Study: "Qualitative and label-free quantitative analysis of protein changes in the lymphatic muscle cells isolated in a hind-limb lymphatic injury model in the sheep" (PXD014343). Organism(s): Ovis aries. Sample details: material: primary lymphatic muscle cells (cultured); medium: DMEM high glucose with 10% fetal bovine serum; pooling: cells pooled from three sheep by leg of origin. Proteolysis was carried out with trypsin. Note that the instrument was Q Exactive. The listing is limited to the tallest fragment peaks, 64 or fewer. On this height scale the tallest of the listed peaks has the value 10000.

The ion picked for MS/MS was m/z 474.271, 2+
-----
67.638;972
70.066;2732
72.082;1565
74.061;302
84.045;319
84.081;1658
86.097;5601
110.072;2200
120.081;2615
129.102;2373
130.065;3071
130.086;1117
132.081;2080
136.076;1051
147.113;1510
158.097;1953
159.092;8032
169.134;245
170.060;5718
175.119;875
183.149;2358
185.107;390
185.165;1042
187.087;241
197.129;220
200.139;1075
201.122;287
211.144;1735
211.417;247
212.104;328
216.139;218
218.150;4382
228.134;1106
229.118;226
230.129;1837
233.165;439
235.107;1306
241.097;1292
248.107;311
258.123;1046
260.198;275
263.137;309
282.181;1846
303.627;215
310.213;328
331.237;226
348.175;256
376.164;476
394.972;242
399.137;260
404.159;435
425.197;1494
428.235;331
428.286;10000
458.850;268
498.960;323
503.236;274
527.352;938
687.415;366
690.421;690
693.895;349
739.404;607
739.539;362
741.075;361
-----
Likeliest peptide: WAYVPIAK (firm)
Chemical formula: C48H70N10O10
Calculated mass: 946.5276 Da
Share of listed intensity explained: 62%
Bond coverage: 6 of 7
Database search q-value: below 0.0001
Fragment annotation:
-----
67.638;972 "?"
70.066;2732 "imm P"
72.082;1565 "imm V"
74.061;302 "?"
84.045;319 "?"
84.081;1658 "imm K-17"
86.097;5601 "imm L/I"
110.072;2200 "?"
120.081;2615 "?"
129.102;2373 "y1-18"
130.065;3071 "?"
130.086;1117 "y1-17"
132.081;2080 "?"
136.076;1051 "imm Y"
147.113;1510 "y1"
158.097;1953 "?"
159.092;8032 "imm W"
169.134;245 "VP-28 internal"
170.060;5718 "?"
175.119;875 "?"
183.149;2358 "PI-28 internal"
185.107;390 "?"
185.165;1042 "?"
187.087;241 "?"
197.129;220 "VP internal"
200.139;1075 "y2-18"
201.122;287 "y2-17"
211.144;1735 "PI internal"
211.417;247 "?"
212.104;328 "?"
216.139;218 "?"
218.150;4382 "y2"
228.134;1106 "?"
229.118;226 "?"
230.129;1837 "a2"
233.165;439 "?"
235.107;1306 "AY internal"
241.097;1292 "?"
248.107;311 "?"
258.123;1046 "b2"
260.198;275 "?"
263.137;309 "YV internal"
282.181;1846 "PIA internal"
303.627;215 "?"
310.213;328 "VPI internal"
331.237;226 "y3"
348.175;256 "?"
376.164;476 "?"
394.972;242 "?"
399.137;260 "?"
404.159;435 "?"
425.197;1494 "?"
428.235;331 "?"
428.286;10000 "y4"
458.850;268 "?"
498.960;323 "?"
503.236;274 "?"
527.352;938 "y5"
687.415;366 "?"
690.421;690 "y6"
693.895;349 "?"
739.404;607 "?"
739.539;362 "?"
741.075;361 "?"
-----